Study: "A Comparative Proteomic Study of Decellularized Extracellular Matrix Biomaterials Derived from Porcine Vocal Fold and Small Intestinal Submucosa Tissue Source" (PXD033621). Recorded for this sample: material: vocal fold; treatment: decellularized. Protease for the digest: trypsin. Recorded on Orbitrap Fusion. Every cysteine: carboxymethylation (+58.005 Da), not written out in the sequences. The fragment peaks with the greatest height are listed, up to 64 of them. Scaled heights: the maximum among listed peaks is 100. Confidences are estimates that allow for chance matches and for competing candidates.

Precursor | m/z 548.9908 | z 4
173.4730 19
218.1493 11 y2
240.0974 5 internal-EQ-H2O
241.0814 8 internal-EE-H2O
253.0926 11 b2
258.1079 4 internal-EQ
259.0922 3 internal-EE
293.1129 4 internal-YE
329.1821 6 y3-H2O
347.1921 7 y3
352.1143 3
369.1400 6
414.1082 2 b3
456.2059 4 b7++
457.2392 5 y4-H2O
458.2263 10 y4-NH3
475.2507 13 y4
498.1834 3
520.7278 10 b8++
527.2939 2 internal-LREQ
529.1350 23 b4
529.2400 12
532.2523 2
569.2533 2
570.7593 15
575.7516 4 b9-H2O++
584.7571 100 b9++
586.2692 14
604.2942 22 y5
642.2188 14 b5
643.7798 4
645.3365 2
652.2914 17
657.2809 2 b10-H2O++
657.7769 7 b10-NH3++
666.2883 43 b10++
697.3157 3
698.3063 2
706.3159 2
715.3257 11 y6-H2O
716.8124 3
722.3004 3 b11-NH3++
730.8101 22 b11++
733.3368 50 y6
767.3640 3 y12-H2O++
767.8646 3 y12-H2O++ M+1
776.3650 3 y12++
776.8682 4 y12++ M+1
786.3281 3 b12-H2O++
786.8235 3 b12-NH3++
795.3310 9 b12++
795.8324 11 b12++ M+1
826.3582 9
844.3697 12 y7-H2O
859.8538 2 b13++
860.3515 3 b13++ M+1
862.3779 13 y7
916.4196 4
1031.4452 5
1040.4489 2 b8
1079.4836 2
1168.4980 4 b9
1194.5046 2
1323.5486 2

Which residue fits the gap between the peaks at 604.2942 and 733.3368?
For a gap of 129.0426, the match is glutamate (E), with residue mass 129.0426.

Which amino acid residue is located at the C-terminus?
K, that is, lysine.

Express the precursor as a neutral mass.
From (m/z − 1.00728) × 4 we get 2191.934 Da.

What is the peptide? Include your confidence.
HDCDLLREQYEEEQEAK
Certainty: confident, 99%
Next best: none in contention

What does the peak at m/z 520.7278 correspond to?
m/z 520.7278 is labelled b8++, which refers to the first 8 residues (HDCDLLRE), charge 2+.